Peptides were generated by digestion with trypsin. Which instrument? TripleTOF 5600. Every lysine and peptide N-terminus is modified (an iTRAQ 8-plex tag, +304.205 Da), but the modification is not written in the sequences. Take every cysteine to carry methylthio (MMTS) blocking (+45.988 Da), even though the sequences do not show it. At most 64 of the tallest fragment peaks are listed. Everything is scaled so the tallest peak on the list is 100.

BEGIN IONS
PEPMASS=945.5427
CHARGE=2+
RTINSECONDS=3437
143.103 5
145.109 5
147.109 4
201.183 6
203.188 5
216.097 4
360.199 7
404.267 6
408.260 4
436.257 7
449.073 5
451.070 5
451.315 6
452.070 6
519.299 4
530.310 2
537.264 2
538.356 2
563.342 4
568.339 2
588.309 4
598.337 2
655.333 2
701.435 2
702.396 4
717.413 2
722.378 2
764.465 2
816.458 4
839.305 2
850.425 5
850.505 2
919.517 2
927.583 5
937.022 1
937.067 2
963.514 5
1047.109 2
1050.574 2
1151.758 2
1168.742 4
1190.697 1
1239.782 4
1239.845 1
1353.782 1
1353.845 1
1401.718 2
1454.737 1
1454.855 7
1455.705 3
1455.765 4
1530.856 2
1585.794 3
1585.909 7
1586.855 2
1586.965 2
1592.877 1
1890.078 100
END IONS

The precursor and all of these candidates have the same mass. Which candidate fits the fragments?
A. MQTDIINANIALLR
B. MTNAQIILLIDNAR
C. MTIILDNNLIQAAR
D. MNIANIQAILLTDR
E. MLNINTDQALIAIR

Option B: MTNAQIILLIDNAR.

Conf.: 99%
Fragment ions:
360.199	y3
588.309	y5
1353.782	y12
1454.855	y13
436.257	b1
722.378	b4
850.425	b5
963.514	b6
519.299	b2-H2O
408.260	a1
937.022	parent-NH3++
1890.078	parent